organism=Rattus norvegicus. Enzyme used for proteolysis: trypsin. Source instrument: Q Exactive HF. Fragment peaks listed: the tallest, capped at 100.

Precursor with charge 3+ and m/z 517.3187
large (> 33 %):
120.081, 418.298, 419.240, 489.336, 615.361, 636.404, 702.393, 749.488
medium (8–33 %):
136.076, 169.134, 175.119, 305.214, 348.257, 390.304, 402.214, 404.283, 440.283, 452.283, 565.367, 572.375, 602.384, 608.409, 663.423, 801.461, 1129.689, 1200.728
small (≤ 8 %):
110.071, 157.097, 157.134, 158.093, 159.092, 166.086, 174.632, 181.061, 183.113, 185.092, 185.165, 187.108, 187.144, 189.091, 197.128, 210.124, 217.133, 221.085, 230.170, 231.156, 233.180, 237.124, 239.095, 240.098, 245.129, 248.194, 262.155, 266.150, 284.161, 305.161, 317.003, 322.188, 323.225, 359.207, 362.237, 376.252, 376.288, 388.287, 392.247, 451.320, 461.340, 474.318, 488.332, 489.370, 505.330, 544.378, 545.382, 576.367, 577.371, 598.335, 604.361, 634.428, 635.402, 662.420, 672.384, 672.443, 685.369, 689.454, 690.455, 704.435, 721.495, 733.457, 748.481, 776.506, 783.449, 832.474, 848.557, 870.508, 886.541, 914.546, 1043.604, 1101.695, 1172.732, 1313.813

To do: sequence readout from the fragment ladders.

Neutral precursor mass: 1548.934 Da, from m/z 517.3187 at charge 3+.

y ladder as read from the C-terminus, with water plus a proton (19.018) as the base:
y1 175.119: +156.101 = R
y2 322.188: +147.069 = F
y3 419.240: +97.052 = P
y5 615.361: +196.121 = a mass that would fit P + V
y6 702.393: +87.032 = S
y7 801.461: +99.068 = V
y8 914.546: +113.085 = L/I
MH+ - last y ion: 635.40 = a stretch that the mass alone does not identify

Stepping through the b ions from the N-terminus, beginning from a proton (1.007):
b1 418.298: +417.291 = L/I with the terminal +304.21
b2 489.336: +71.038 = A
b3 636.404: +147.068 = F
b4 749.488: +113.084 = L/I
b5 848.557: +99.069 = V

From these steps alone: [TMTpro]-LAFLVS[196.121]PFR. Each L may be isoleucine.

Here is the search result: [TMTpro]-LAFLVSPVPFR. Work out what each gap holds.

196.121 = PV (calculated 196.121)
The peptide's calculated mass is 1548.935 Da.

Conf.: 99%
Ion assignments: b3 636.404 | y5 615.361 | b2 489.336 | b4 749.488 | y6 702.393 | F immonium 120.081 | b1 418.298 | y3 419.240 | y7 801.461 | y3-NH3 402.214 | a3 608.409 | whole tag 305.214 | y1 175.119 | internal-PV-CO 169.134 | a1 390.304 | a4 721.495 | internal-SP 185.092 | internal-VSP 284.161 | internal-PF 245.129 | internal-SP-CO 157.097 | internal-PV 197.128 | internal-PF-CO 217.133 | b5 848.557 | internal-VS 187.108 | y2-NH3 305.161 | y7-H2O 783.449 | y8 914.546 | y3++ 210.124 | internal-VSP-H2O 266.150 | y1-NH3 158.093 | y6-NH3 685.369 | a2 461.340 | y5-NH3 598.335 | y2 322.188 | y9-H2O 1043.604